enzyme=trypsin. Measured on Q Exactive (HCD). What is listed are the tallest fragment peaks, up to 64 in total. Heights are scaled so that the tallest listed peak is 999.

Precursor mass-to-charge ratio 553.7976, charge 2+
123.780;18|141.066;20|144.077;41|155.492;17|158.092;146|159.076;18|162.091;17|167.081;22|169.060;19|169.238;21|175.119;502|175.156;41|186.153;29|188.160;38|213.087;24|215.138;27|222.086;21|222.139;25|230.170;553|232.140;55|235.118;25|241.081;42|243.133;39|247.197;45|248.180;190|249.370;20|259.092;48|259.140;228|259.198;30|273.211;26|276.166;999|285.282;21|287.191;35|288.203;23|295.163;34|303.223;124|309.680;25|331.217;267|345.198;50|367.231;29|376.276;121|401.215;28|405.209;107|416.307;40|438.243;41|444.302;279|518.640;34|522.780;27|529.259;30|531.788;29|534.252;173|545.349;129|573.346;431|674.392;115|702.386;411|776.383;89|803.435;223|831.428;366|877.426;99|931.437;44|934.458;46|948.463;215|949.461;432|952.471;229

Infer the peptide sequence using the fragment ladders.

At charge 2+, a precursor m/z of 553.7976 gives a neutral mass of 1105.581 Da.

y series read C-terminus first; origin at water plus a proton (19.018):
y1 175.119: +156.101 = R
y2 276.166: +101.047 = T
y3 405.209: +129.043 = E
y4 534.252: +129.043 = E
y6 776.383: +242.131 = maybe E + L/I; order not shown
Step from the last y ion to MH+: 330.20 = T with the terminal +229.16

b series, N-terminal residue first, counted from a proton (1.007):
b1 331.217: +330.210 = T with the terminal +229.16
b2 444.302: +113.085 = L/I
b3 573.346: +129.044 = E
b4 702.386: +129.040 = E
b5 831.428: +129.042 = E
Remaining mass between the last b ion and MH+ - H2O: 257.15 = maybe R + T; order not shown

Sequence matched: (+229.16)-TLEEETR (theoretical mass 1105.582 Da). Note that the steps do not separate L from I.

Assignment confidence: very high
Fragment annotation:
276.166	y2
230.170	intact tag
175.119	y1
573.346	b3
702.386	b4
831.428	b5
444.302	b2
331.217	b1
259.140	y2-NH3
803.435	a5
534.252	y4
158.092	y1-NH3
545.349	a3
303.223	a1
674.392	a4
405.209	y3
776.383	y6
259.092	internal EE
241.081	internal EE-H2O
416.307	a2
243.133	internal LE
215.138	internal LE-CO